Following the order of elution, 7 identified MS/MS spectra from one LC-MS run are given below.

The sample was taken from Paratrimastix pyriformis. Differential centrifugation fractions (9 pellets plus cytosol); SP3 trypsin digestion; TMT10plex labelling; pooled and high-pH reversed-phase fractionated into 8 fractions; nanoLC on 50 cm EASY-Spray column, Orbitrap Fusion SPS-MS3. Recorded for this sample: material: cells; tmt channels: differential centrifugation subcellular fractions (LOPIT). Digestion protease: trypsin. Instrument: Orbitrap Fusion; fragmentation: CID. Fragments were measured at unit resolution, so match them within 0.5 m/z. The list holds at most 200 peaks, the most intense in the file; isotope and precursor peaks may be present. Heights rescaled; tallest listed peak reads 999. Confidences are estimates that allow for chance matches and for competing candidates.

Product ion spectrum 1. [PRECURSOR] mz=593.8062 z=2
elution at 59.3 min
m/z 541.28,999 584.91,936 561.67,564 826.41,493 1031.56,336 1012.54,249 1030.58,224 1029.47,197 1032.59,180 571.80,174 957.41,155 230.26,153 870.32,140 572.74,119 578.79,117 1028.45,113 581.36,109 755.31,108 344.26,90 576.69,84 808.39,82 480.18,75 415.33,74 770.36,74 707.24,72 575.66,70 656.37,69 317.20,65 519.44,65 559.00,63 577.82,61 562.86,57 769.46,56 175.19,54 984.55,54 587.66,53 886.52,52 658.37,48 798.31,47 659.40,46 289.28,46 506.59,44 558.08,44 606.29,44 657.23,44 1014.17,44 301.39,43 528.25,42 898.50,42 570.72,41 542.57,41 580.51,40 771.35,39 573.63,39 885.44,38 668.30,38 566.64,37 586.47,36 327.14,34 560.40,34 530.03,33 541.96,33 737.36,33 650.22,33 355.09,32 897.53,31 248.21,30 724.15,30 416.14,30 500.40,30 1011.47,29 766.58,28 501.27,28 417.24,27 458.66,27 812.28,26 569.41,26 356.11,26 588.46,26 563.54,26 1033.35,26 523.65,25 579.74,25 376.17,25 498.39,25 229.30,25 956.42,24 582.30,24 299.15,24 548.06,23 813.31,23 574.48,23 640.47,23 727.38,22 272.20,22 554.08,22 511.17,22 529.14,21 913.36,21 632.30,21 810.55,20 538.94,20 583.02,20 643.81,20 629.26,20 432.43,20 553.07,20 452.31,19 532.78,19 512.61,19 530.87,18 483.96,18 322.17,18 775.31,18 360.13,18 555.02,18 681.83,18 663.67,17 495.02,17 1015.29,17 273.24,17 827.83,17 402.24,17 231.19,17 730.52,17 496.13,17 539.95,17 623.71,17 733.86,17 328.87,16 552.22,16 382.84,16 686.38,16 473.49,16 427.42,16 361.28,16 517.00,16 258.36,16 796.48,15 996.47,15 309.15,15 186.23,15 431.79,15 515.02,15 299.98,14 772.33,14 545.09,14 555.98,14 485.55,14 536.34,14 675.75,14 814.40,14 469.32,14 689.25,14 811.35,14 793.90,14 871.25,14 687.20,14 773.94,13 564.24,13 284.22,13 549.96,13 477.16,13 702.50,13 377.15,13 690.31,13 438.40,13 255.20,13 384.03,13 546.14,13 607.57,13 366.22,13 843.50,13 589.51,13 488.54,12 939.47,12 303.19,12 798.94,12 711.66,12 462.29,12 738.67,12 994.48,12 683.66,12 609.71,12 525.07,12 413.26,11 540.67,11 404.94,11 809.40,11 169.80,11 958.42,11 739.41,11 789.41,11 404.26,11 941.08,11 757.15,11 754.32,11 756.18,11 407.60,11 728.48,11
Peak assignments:
- 606.29: y5
- 707.24: y6 +T
- 870.32: y7 +Y
- 317.20: b1 +[+229.1629]-S
- 480.18: b2 +Y
- 581.36: b3 +T
- 668.30: b4 +S
- 755.31: b5 +S
- 826.41: b6 +A
- 1012.54: b7 +W
- 737.36: b5-H2O
- 808.39: b6-H2O
- 584.91: precursor-H2O++
- 582.30: b3 M+1
- 756.18: b5 M+1
- 809.40: b6-H2O M+1
- 871.25: y7 M+1
ID: [+229.1629]-SYTSSAWR
Match probability: 99%

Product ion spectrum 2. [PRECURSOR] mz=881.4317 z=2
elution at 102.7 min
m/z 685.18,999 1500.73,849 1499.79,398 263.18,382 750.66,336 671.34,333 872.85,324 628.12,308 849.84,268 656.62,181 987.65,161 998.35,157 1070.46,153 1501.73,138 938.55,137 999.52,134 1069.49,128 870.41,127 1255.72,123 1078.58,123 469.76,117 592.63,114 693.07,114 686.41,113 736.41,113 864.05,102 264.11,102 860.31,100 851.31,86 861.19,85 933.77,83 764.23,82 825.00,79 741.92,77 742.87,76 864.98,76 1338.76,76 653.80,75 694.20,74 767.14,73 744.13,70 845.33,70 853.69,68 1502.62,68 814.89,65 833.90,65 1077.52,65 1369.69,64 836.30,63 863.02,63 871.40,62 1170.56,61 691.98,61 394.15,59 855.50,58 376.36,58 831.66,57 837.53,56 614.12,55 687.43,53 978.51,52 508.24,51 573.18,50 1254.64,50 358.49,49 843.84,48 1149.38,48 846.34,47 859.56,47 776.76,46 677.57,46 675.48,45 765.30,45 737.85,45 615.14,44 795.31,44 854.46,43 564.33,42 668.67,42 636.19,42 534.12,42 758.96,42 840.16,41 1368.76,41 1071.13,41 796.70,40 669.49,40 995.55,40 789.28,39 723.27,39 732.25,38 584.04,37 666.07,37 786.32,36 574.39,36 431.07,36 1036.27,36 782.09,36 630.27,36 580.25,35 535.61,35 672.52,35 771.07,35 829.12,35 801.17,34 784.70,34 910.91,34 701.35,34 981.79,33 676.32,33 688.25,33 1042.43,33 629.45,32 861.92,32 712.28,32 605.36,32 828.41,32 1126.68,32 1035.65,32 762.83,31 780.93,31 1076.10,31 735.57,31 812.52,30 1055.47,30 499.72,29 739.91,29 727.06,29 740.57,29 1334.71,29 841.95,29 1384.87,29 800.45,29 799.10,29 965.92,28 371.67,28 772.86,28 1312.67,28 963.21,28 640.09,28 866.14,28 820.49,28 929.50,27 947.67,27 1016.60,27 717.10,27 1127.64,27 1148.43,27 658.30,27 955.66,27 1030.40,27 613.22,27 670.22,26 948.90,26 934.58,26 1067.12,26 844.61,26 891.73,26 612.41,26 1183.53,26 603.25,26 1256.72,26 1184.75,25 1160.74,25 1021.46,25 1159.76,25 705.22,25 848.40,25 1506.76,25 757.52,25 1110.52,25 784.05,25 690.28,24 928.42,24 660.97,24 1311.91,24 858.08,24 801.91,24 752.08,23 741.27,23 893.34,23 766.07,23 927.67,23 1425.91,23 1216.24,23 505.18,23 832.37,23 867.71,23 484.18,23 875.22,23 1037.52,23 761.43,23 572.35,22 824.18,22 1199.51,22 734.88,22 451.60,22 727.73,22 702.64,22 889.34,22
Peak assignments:
- 263.18: y2 +PF
- 394.15: y3 +M
- 508.24: y5 +GG
- 636.19: y7 +GA
- 693.07: y8 +G
- 764.23: y9 +A
- 1077.52: y14
- 1148.43: y15 +A
- 685.18: b6
- 870.41: b9 +GGA
- 998.35: b11 +GA
- 1069.49: b12 +A
- 1183.53: b14 +GG
- 1254.64: b15 +A
- 1499.79: b18 +GGM
- 872.85: precursor-H2O++
- 765.30: y9 M+1
- 871.40: b9 M+1
ID: [+229.1629]-QAGGAAGGAGAAGGAGGMPF
Match probability: 99%

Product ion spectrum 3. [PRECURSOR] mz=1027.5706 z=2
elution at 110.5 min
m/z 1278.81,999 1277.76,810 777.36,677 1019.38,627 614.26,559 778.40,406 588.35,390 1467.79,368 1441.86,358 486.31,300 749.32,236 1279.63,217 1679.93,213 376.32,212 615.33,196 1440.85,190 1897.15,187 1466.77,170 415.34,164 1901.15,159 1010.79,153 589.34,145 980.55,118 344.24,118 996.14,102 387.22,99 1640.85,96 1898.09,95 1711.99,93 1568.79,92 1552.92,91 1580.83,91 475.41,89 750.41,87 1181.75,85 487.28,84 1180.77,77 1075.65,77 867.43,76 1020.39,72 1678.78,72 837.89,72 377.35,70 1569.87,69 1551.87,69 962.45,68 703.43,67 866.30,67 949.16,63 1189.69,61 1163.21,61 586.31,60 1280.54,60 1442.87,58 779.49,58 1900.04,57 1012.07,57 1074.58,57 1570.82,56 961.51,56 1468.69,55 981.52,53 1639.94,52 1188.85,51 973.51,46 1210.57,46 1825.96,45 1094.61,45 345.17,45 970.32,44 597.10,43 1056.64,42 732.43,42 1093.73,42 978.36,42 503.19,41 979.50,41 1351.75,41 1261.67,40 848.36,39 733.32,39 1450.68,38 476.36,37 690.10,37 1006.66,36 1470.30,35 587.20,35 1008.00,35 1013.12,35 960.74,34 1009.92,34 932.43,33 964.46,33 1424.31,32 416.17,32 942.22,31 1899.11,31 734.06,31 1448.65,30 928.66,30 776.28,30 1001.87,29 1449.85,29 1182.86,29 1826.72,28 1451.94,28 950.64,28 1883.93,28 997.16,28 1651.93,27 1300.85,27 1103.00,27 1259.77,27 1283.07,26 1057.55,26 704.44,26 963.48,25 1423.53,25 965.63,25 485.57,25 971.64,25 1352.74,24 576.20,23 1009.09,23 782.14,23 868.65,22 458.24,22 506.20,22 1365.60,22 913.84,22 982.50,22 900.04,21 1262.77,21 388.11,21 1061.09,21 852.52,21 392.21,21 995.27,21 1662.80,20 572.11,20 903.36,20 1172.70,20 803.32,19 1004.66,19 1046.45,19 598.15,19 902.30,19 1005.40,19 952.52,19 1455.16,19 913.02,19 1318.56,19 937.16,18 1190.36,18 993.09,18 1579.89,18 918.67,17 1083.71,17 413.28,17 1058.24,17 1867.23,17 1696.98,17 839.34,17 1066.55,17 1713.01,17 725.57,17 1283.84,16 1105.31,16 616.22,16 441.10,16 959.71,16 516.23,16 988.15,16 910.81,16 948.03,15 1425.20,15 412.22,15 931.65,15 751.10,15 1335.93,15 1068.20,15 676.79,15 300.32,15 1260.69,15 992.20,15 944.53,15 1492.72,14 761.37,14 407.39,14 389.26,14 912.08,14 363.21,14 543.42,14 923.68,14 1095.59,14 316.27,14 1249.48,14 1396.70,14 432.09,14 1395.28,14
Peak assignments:
- 376.32: y1 +K[+229.1629]
- 475.41: y2 +V
- 588.35: y3 +L
- 703.43: y4 +D
- 980.55: y6 +NY
- 1093.73: y7 +L
- 1180.77: y8 +S
- 1277.76: y9 +P
- 1440.85: y10 +Y
- 1568.79: y11 +Q
- 1639.94: y12 +A
- 344.24: b1 +[+229.1629]-N
- 415.34: b2 +A
- 486.31: b3 +A
- 614.26: b4 +Q
- 777.36: b5 +Y
- 961.51: b7 +PS
- 1074.58: b8 +L
- 1351.75: b10 +NY
- 1466.77: b11 +D
- 1678.78: b13 +LV
- 1075.65: y7-H2O
- 1259.77: y9-H2O
- 1056.64: b8-H2O
- 1448.65: b11-H2O
- 387.22: a2
- 586.31: a4
- 749.32: a5
- 377.35: y1 M+1
- 416.17: b2 M+1
- 476.36: y2 M+1
- 487.28: b3 M+1
- 589.34: y3 M+1
- 615.33: b4 M+1
- 704.44: y4 M+1
- 778.40: b5 M+1
- 981.52: y6 M+1
- 1352.74: b10 M+1
- 1569.87: y11 M+1
ID: [+229.1629]-NAAQYPSLNYDLVK[+229.1629]
Match probability: 99%

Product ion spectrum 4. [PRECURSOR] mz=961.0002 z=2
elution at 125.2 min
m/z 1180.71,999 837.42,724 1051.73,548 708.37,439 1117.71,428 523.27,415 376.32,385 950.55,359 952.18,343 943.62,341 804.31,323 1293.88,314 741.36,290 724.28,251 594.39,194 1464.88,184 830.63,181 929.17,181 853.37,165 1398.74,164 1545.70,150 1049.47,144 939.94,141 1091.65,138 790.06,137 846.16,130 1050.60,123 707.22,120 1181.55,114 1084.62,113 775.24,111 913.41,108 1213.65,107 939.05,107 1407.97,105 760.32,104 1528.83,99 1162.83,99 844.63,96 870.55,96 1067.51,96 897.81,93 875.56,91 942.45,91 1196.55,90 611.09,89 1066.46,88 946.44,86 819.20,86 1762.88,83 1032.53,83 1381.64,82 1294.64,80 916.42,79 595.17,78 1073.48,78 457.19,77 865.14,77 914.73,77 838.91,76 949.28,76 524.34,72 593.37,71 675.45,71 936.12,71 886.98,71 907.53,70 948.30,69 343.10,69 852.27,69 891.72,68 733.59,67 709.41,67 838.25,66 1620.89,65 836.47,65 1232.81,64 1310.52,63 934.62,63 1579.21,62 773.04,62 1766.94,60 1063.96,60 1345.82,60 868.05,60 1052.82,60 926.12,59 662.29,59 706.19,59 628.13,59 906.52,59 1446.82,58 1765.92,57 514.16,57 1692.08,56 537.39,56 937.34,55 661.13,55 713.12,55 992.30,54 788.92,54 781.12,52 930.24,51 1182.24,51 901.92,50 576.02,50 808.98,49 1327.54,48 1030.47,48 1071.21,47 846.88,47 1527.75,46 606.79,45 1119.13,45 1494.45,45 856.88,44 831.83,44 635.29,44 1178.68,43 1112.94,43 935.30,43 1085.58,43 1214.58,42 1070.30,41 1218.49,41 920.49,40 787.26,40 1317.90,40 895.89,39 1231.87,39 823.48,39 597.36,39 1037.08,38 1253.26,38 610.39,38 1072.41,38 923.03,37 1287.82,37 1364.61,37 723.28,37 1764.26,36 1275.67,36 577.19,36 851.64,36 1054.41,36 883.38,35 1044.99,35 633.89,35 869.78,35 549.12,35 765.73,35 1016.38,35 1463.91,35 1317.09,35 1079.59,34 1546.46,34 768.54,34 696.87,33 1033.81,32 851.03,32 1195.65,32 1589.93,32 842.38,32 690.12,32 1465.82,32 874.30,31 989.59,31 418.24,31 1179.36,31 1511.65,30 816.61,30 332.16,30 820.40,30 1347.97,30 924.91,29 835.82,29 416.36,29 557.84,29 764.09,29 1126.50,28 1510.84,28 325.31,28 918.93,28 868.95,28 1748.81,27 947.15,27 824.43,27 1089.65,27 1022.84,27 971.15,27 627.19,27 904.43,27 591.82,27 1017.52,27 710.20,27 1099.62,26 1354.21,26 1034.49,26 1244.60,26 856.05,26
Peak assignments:
- 376.32: y1 +K[+229.1629]
- 523.27: y2 +F
- 594.39: y3 +A
- 708.37: y4 +N
- 837.42: y5 +E
- 950.55: y6 +L
- 1051.73: y7 +T
- 1180.71: y8 +E
- 1293.88: y9 +I
- 1407.97: y10 +N
- 1464.88: y11 +G
- 790.06: y12++ +N
- 343.10: b3 +NDI
- 457.19: b4 +N
- 514.16: b5 +G
- 741.36: b7 +NI
- 870.55: b8 +E
- 1084.62: b10 +TL
- 1213.65: b11 +E
- 1327.54: b12 +N
- 1398.74: b13 +A
- 1545.70: b14 +F
- 1446.82: y11-H2O
- 611.09: b6-NH3
- 853.37: b8-NH3
- 1066.46: b10-H2O
- 1067.51: b10-NH3
- 1195.65: b11-H2O
- 1196.55: b11-NH3
- 1381.64: b13-NH3
- 1527.75: b14-H2O
- 1528.83: b14-NH3
- 952.18: precursor-H2O++
- 524.34: y2 M+1
- 709.41: y4 M+1
- 838.25: y5 M+1
- 1052.82: y7 M+1
- 1085.58: b10 M+1
- 1181.55: y8 M+1
- 1214.58: b11 M+1
- 1465.82: y11 M+1
ID: NDINGNIETLENAFK[+229.1629]
Match probability: 99%

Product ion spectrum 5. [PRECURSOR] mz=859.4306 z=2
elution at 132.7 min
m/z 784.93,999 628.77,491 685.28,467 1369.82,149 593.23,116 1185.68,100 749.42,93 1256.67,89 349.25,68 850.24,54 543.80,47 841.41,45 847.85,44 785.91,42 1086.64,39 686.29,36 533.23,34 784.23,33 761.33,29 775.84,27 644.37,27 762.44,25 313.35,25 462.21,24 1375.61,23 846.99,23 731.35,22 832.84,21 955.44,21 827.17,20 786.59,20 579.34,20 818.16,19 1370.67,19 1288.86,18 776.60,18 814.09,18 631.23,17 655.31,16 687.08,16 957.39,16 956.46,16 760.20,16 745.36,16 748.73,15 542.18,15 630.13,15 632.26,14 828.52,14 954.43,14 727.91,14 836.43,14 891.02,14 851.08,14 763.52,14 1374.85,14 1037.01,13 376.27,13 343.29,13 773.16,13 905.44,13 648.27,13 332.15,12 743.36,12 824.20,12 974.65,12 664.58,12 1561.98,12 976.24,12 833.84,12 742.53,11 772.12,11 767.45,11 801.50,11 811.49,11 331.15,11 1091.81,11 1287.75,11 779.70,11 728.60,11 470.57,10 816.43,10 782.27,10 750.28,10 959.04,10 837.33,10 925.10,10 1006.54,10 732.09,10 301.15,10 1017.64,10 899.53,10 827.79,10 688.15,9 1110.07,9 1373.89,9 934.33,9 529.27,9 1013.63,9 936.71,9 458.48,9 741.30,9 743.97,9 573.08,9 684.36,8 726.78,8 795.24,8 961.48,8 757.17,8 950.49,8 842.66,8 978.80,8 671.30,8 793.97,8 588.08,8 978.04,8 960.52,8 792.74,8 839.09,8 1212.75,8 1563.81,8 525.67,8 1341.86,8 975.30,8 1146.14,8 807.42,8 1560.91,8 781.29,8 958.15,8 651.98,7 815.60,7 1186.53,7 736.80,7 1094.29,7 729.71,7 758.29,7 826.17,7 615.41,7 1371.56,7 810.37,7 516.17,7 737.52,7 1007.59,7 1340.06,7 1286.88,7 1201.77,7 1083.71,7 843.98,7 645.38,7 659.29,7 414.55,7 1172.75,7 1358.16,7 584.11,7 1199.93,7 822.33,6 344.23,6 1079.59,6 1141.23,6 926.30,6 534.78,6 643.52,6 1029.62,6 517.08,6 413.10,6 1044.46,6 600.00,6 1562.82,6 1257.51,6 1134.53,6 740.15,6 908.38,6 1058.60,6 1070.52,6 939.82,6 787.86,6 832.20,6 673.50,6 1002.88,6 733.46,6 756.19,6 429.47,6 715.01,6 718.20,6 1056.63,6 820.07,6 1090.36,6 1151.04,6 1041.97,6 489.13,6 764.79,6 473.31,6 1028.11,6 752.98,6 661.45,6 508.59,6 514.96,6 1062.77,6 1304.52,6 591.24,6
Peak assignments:
- 349.25: y3 +QAM
- 462.21: y4 +L
- 533.23: y5 +A
- 761.33: y7 +EV
- 644.37: b4
- 1086.64: b8
- 1185.68: b9 +V
- 1256.67: b10 +A
- 1369.82: b11 +L
- 645.38: b4 M+1
- 1186.53: b9 M+1
- 1257.51: b10 M+1
- 1370.67: b11 M+1
ID: [+229.1629]-AIDDPSEEVALQAM
Match probability: 90%

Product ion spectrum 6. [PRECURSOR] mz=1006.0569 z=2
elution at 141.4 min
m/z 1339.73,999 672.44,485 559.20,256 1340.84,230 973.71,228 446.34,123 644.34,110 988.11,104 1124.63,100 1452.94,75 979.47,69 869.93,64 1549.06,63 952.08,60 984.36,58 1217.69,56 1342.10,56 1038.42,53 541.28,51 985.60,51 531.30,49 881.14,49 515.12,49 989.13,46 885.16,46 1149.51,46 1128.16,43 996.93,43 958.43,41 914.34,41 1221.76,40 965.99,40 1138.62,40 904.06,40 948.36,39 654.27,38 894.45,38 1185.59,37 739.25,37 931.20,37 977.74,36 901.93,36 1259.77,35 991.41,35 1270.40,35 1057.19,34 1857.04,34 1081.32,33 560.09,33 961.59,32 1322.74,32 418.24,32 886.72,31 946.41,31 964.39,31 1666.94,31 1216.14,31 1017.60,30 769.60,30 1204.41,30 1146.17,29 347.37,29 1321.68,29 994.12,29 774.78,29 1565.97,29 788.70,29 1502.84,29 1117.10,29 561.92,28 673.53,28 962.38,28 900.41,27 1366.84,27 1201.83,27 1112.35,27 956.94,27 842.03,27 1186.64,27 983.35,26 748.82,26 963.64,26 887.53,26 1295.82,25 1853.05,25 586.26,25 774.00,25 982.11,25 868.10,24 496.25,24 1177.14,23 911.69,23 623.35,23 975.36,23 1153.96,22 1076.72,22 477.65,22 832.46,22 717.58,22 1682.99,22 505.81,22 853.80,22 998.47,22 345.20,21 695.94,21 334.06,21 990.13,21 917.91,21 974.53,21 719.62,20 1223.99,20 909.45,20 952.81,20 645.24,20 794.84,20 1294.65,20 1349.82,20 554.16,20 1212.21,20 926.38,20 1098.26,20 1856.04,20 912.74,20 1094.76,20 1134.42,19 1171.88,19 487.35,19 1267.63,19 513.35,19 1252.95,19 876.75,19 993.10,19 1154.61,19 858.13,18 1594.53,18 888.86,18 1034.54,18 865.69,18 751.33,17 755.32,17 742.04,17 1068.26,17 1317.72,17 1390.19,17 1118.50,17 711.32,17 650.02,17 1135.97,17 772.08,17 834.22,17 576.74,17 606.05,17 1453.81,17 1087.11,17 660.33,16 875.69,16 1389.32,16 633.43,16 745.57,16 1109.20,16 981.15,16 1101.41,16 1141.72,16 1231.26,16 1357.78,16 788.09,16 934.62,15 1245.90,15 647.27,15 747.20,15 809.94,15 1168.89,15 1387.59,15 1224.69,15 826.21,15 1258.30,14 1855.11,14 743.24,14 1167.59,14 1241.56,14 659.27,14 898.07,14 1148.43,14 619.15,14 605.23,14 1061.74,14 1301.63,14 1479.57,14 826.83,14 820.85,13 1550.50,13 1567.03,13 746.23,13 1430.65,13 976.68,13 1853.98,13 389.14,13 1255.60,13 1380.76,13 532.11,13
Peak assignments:
- 717.58: y6
- 1185.59: y10
- 1339.73: y12 +PG
- 1452.94: y13 +I
- 1565.97: y14 +L
- 1666.94: y15 +T
- 345.20: b1 +[+229.1629]-D
- 446.34: b2 +T
- 559.20: b3 +L
- 672.44: b4 +I
- 769.60: b5 +P
- 973.71: b7 +GF
- 1294.65: b10 +GTY
- 963.64: y8-H2O
- 1321.68: y12-H2O
- 1322.74: y12-NH3
- 541.28: b3-H2O
- 418.24: a2
- 531.30: a3
- 644.34: a4
- 560.09: b3 M+1
- 673.53: b4 M+1
- 974.53: b7 M+1
- 1186.64: y10 M+1
- 1340.84: y12 M+1
- 1453.81: y13 M+1
- 1567.03: y14 M+1
ID: [+229.1629]-DTLIPGFGTYNTLTLR
Match probability: 99%

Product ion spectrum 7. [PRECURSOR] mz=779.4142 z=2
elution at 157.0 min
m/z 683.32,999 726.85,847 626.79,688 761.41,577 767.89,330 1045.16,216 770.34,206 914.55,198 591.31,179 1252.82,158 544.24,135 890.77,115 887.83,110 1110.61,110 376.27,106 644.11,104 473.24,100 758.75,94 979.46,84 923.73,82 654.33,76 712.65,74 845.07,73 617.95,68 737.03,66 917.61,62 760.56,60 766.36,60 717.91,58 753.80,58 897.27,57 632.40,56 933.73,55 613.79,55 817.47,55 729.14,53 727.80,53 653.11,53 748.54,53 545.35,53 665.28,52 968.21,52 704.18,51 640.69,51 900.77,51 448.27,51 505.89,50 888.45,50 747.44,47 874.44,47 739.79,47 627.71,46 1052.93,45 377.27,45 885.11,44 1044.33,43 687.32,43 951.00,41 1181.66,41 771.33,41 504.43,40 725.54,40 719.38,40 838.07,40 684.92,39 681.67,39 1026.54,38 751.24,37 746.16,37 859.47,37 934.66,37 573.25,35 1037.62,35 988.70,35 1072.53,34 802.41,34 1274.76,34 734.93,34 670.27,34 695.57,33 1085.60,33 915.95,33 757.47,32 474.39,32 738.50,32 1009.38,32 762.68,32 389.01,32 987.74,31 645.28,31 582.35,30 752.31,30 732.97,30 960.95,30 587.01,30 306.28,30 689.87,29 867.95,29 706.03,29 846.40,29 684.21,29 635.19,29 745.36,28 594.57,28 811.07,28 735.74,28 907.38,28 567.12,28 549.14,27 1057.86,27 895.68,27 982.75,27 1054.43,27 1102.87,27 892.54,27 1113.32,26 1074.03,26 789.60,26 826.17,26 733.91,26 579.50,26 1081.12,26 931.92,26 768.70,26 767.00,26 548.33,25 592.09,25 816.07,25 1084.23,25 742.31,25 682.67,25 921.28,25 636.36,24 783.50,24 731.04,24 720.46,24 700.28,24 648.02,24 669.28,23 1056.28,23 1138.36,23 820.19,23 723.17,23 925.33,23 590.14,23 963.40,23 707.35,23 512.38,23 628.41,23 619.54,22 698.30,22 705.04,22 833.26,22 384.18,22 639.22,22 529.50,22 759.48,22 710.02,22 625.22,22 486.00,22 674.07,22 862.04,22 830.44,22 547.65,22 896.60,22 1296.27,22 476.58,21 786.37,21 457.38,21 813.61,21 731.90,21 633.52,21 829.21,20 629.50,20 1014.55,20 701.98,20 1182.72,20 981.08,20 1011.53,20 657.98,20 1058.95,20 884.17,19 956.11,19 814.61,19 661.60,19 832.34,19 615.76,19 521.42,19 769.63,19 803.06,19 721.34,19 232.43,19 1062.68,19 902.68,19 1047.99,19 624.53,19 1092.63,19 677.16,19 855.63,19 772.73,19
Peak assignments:
- 306.28: y3 +ISS
- 979.46: y10
- 914.55: b6
- 1181.66: b9 +PVA
- 1252.82: b10 +A
- 1110.61: y11 or b8
- 770.34: precursor-H2O++
- 1182.72: b9 M+1
ID: [+229.1629]-AFMFSTPVAAISS
Match probability: 99%